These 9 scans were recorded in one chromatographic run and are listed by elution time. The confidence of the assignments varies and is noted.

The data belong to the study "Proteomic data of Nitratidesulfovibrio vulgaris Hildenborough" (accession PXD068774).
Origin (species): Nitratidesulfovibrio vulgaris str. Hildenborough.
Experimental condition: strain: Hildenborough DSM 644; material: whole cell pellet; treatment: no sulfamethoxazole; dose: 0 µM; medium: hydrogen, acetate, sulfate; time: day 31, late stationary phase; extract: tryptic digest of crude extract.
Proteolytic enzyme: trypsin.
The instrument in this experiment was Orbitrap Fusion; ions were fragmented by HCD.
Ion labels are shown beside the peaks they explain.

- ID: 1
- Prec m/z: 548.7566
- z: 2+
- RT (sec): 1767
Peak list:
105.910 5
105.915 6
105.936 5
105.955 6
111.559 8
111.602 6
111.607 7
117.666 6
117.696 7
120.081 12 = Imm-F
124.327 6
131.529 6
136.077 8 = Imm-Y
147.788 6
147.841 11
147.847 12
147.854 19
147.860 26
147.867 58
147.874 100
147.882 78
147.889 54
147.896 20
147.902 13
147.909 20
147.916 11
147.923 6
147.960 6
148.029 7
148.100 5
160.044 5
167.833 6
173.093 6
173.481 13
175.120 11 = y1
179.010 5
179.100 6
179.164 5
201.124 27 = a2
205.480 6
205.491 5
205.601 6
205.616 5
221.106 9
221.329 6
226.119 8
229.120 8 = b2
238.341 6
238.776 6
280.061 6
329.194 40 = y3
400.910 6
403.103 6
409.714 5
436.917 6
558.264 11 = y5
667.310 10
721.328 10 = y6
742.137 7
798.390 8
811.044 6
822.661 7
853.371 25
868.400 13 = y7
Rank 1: EVFYNDPGR
Confidence: likely, 75%
Alternative assignments: something unlisted (unlikely, 25%)

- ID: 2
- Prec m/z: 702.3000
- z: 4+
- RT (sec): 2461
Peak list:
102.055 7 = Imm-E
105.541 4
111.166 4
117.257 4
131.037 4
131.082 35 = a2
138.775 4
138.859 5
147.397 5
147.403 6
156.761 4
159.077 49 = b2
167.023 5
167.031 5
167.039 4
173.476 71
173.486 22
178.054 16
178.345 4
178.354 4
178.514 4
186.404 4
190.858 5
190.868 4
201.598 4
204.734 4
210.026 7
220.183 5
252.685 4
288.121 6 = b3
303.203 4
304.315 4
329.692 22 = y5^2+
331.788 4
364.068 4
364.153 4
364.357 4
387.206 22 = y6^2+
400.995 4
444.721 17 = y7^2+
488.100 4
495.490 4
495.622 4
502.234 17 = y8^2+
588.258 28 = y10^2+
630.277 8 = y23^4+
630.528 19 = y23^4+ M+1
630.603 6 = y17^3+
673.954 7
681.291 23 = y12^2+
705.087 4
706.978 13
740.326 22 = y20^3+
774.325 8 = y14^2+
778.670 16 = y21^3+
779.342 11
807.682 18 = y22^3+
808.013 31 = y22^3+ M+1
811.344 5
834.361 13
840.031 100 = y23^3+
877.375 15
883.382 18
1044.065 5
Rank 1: SAEPSDTVERADADADGDDDDAQQRR as its M+1 isotope
Confidence: confident, 99%
Matched intensity: 57%
Cleavages seen: 13 of 25
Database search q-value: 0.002

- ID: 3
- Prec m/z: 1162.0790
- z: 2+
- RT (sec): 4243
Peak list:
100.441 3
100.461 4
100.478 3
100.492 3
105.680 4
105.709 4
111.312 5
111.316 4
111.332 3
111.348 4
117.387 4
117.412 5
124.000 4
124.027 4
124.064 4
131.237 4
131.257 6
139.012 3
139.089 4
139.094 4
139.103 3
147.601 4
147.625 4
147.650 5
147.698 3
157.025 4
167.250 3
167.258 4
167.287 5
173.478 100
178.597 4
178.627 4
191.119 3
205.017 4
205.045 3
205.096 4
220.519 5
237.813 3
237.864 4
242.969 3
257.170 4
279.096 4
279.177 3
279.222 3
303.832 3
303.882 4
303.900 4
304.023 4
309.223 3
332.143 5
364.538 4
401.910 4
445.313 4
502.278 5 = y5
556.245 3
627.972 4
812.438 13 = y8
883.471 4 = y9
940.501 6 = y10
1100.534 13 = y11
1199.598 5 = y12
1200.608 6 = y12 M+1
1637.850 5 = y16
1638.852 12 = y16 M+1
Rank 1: VDVGQGEPLDIVC(+57.02)GAPNVAAGQR as its M+1 isotope
Confidence: probable, 90%
Matched intensity: 18%
Cleavages seen: 7 of 22
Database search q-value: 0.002

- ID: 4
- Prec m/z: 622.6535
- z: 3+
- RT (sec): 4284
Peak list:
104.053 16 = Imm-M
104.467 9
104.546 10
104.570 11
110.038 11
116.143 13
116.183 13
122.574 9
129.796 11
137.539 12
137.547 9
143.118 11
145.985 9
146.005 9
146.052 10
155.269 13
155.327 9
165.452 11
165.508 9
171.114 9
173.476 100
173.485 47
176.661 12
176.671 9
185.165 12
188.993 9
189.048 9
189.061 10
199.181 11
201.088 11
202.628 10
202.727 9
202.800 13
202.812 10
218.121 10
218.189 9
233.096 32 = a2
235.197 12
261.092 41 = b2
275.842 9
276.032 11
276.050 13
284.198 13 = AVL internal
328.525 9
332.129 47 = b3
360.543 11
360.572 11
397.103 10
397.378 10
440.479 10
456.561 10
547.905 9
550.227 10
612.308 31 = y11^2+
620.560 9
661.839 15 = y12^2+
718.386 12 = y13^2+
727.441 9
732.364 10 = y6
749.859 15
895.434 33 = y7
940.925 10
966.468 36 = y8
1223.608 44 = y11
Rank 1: MEAVLVSGIAYDKDQAR
Confidence: confident, 99%
Matched intensity: 33%
Cleavages seen: 8 of 16
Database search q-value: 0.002

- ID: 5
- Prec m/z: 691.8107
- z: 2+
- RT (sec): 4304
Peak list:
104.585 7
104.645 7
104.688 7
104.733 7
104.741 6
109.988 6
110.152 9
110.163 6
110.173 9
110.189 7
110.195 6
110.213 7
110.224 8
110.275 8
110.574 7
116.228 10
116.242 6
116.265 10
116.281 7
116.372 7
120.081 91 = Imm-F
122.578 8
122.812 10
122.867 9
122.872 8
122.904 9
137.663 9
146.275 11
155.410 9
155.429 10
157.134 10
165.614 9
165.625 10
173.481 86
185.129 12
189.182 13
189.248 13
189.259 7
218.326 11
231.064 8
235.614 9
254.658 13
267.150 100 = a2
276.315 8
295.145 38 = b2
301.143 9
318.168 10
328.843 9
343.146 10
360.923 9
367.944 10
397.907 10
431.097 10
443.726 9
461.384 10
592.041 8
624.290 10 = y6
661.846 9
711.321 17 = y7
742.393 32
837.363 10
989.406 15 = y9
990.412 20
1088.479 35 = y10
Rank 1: FFVDYSGSMAMK
Confidence: likely, 65%
Alternative assignments: something unlisted (unlikely, 35%)

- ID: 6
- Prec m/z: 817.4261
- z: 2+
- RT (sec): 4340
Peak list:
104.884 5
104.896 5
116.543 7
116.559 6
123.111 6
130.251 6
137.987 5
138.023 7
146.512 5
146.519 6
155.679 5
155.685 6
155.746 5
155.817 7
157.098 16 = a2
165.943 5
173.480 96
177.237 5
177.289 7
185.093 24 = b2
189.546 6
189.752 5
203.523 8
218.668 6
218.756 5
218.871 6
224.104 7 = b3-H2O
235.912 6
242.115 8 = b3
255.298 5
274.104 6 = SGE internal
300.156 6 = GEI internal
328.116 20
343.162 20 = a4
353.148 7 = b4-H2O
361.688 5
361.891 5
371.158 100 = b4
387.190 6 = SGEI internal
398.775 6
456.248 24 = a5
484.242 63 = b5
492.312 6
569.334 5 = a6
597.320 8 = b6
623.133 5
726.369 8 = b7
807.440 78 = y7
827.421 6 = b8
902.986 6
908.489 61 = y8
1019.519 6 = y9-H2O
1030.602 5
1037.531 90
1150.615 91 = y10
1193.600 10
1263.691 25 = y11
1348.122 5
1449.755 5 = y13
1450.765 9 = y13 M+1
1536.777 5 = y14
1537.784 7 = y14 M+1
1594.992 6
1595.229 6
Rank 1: PSGEIIETPITSSFR
Confidence: confident, 99%
Matched intensity: 59%
Cleavages seen: 8 of 14
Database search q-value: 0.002

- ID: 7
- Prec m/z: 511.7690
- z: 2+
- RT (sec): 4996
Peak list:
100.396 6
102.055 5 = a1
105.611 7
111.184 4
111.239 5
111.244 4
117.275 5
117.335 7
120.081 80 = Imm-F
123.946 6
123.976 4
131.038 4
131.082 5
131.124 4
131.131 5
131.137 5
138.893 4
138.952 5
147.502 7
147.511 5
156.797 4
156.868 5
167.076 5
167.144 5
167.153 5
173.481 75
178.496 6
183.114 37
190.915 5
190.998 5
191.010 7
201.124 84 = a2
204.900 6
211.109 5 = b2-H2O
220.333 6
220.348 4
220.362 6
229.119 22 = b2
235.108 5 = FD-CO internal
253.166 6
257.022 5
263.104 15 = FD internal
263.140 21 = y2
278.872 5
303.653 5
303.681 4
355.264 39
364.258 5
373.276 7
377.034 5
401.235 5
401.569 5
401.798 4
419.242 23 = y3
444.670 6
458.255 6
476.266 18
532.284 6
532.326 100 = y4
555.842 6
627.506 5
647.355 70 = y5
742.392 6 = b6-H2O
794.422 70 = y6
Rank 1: EVFDLRPF
Confidence: confident, 99%
Matched intensity: 55%
Cleavages seen: 5 of 7
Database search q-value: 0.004

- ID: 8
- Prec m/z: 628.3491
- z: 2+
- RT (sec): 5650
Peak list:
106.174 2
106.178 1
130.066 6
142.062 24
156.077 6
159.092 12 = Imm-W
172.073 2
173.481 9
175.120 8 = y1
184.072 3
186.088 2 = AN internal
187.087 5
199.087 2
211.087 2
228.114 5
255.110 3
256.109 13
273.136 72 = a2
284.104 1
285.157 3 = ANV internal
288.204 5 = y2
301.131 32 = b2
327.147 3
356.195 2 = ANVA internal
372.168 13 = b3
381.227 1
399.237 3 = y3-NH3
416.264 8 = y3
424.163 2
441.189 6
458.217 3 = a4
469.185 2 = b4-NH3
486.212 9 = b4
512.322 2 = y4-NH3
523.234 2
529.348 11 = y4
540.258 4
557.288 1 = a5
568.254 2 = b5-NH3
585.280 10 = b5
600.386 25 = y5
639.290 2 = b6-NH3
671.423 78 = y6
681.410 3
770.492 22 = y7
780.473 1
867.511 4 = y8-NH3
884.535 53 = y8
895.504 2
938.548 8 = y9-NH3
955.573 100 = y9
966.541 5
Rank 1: (+57.02)-GWANVAALQLR
Confidence: possible, 50%
Alternative assignments: something unlisted (possible, 50%)

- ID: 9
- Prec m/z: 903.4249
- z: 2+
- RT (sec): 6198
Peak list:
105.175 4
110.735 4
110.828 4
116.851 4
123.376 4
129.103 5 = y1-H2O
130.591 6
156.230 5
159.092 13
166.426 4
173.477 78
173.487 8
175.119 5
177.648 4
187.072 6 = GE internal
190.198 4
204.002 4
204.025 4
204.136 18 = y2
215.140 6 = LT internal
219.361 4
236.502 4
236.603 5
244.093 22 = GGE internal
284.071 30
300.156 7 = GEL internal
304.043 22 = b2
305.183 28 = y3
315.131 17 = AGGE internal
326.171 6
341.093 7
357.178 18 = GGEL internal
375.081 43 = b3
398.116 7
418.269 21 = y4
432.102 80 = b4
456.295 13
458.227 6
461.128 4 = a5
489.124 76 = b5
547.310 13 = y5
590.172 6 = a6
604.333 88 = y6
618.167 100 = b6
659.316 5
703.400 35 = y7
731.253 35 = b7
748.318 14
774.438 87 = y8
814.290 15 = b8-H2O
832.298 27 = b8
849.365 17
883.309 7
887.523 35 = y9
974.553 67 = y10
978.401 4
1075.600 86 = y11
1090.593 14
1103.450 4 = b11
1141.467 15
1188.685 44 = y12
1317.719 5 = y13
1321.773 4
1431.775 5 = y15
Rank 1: C(+39.99)C(+57.02)AGGELTSIAVGELTGK
Confidence: probable, 90%
Matched intensity: 76%
Cleavages seen: 15 of 17